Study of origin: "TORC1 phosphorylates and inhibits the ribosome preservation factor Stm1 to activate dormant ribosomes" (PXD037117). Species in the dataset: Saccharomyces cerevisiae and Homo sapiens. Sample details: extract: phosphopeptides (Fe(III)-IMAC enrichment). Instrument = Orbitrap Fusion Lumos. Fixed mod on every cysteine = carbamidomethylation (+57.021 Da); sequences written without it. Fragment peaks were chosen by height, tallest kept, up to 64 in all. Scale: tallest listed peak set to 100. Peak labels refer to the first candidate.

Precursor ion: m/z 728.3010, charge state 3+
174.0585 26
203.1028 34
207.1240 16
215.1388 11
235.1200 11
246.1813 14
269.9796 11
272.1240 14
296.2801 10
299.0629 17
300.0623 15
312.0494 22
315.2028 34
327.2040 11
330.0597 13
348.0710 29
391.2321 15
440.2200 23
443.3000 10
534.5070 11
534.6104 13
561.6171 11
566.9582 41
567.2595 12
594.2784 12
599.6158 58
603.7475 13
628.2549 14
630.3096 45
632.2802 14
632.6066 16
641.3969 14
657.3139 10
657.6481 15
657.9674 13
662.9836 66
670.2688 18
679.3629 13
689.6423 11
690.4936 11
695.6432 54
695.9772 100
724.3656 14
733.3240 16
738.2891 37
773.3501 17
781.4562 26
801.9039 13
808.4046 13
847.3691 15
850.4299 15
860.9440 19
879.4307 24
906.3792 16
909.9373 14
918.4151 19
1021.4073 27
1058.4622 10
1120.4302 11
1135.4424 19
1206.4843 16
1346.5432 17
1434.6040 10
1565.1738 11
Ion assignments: y2 (246.1813), y17³⁺ (632.2802), b1 (174.0585), b6 (738.2891), b8 (906.3792), b9 (1021.4073), b10 (1135.4424), b11 (1206.4843), b11²⁺ (603.7475), y3-H3PO4 (315.2028), y4-H3PO4 (443.3000), y6-H3PO4 (641.3969), y7-H3PO4 (808.4046), y8-H3PO4 (879.4307), y8-H3PO4²⁺ (440.2200), b13-H3PO4 (1346.5432), precursor-H3PO4³⁺ (695.6432), internal PTK (327.2040), y17³⁺+i (632.6066), precursor-H3PO4³⁺+i (695.9772)
Interpretation: (ac)-MDPHQSPADNAAS(ph)PTKS(ph)VK 95%
PTMs: acetylation on the N-terminus, phosphorylation on S13 and phosphorylation on S17
Calculated monoisotopic mass: 2181.8803 Da
Error: +0.4 ppm
Cleavages seen: 8 of 18
Neutral mass: 2181.881 Da
Order not shown by the fragments: P3-S6, P7-A8, A12-S17, V18-K19